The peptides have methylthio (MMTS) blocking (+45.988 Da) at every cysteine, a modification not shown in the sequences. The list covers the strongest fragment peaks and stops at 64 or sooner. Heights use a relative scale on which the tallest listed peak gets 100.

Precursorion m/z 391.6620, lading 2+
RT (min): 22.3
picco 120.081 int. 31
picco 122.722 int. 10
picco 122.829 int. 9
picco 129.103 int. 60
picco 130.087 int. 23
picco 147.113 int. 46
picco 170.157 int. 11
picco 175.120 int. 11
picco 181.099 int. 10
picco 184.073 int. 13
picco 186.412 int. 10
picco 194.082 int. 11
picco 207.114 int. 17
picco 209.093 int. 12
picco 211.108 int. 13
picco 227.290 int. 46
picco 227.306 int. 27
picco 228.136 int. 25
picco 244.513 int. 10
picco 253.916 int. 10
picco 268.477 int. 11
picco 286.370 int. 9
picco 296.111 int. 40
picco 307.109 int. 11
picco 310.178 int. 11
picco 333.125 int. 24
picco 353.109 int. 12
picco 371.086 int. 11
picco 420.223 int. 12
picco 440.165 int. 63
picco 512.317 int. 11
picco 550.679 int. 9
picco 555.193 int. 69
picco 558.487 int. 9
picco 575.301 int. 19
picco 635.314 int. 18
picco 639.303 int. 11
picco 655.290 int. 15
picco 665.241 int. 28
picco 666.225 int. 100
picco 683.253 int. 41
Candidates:
1) VQDGSCK | very strong
Mods: only the fixed ones
Elemental formula: C29H51N9O12S2
Theoretical neutral mass: 781.3099 Da
Precursor error: -0.5 ppm
Cleavages seen: 5 of 6
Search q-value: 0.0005
Measured neutral mass: 781.309 Da
Peak identities: 129.103: y1-H2O+, 130.087: y1-NH3+, 147.113: y1+, 211.108: b2-NH3+, 228.136: b2+, 296.111: y2+, 333.125: y6-H2O++, 440.165: y4+, 555.193: y5+, 665.241: y6-H2O+, 666.225: y6-NH3+, 683.253: y6+

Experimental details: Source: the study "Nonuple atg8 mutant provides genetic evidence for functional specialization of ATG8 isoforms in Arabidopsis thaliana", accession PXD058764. Taxonomy: Arabidopsis thaliana. The sample: strain: Col-0; material: seedlings, 7-day-old; extract: streptavidin pull-down of biotinylated proteins, on-bead trypsin digest. The peptides result from digestion with trypsin. MS/MS on Orbitrap Exploris 480, fragmentation by HCD.